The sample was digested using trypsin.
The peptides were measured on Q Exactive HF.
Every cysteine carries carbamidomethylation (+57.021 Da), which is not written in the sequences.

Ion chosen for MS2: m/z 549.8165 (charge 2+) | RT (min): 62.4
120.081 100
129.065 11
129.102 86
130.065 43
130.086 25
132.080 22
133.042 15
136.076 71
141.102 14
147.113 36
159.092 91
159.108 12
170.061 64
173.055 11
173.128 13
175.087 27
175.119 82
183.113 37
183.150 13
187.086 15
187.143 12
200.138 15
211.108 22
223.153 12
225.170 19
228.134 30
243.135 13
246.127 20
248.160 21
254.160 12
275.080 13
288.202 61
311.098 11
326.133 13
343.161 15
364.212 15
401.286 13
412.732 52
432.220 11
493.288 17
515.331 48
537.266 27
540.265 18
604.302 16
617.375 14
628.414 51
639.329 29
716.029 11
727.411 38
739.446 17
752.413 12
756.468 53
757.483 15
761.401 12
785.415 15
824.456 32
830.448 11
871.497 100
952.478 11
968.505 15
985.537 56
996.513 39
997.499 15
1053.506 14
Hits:
1. LNDQLNLLR (secure)
Mods: none | Chemical formula: C47H83N15O15 | Error: -0.8 ppm | Explained intensity: 32% | Bonds covered: 8 of 8 | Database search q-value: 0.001 | Observed mass: 1097.618 Da | Order not fixed by the main ion series: none
Marked peaks: y1+ = 175.119; a2+ = 200.138; b2-NH3+ = 211.108; b2+ = 228.134; y2+ = 288.202; b3-NH3+ = 326.133; b3+ = 343.161; y3+ = 401.286; y4+ = 515.331; y5+ = 628.414; y6-NH3+ = 739.446; y6+ = 756.468; y7+ = 871.497; y8-NH3+ = 968.505; y8+ = 985.537